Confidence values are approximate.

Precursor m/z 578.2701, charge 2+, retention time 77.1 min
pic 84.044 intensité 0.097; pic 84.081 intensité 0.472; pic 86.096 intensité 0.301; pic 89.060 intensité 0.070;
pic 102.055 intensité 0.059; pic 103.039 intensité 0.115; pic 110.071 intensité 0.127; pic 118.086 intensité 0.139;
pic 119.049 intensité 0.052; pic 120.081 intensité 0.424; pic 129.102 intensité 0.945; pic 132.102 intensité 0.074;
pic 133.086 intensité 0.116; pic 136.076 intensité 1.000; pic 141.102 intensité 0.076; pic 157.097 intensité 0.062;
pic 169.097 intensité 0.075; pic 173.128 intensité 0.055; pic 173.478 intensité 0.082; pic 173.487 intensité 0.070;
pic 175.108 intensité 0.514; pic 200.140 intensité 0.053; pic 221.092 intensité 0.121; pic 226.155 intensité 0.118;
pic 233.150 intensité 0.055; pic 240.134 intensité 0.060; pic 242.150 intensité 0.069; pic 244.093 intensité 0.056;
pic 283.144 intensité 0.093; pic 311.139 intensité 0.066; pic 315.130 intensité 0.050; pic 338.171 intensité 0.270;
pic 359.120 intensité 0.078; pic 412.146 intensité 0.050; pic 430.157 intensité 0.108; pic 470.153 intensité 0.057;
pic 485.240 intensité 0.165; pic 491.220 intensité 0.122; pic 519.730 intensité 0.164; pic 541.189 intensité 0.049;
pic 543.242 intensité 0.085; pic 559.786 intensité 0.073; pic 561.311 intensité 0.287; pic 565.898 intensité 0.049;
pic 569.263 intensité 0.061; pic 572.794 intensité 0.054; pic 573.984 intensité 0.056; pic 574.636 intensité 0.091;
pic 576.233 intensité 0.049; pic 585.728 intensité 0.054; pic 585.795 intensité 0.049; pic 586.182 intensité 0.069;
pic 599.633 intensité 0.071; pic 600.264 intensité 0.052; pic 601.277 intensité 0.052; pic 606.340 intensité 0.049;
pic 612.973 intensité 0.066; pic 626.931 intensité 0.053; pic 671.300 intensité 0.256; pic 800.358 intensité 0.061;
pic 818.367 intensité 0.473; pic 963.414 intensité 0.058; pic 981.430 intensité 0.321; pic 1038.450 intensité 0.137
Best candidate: IQDDAGAFYGV
Estimated confidence: 0.99
Modified residues: none | Molecular formula: C52H74N12O18 | Cleavages seen: 7 of 10 | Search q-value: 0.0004 | Protein: Transcriptional enhancer factor TEF-1 (TEAD1, P28347) | Position in protein: 298-308
Fragment ions:
mz,ion
118.086,y1
175.108,y2
338.171,y3
485.240,y4
242.150,b2
543.242,b5
600.264,b6
671.300,b7
818.367,b8
981.430,b9
1038.450,b10
157.097,y2-H2O
800.358,b8-H2O
963.414,b9-H2O
569.263,precursor-H2O++
221.092,internal YG
244.093,internal QD
283.144,internal FY-CO
311.139,internal FY
315.130,internal DAGA
359.120,internal QDD
430.157,internal QDDA
84.044,immonium Q-NH3
86.096,immonium L/I
120.081,immonium F
136.076,immonium Y

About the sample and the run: The sample was obtained from Homo sapiens. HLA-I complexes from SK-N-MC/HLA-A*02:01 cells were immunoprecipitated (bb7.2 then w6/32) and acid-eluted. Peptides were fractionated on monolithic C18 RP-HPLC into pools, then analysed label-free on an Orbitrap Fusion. Sample conditions: run type: fraction series; strain: SK-N-MC expressing HLA-A*02:01; material: cells; health: Ewing sarcoma; treatment: interferon gamma; dose: 100 IU/mL; time: 24 h; extract: HLA class I peptides (bb7.2 immunoprecipitation); fraction: 10. Peptides analyzed as is, no protease digest. Instrument: Orbitrap Fusion (fragmentation by HCD).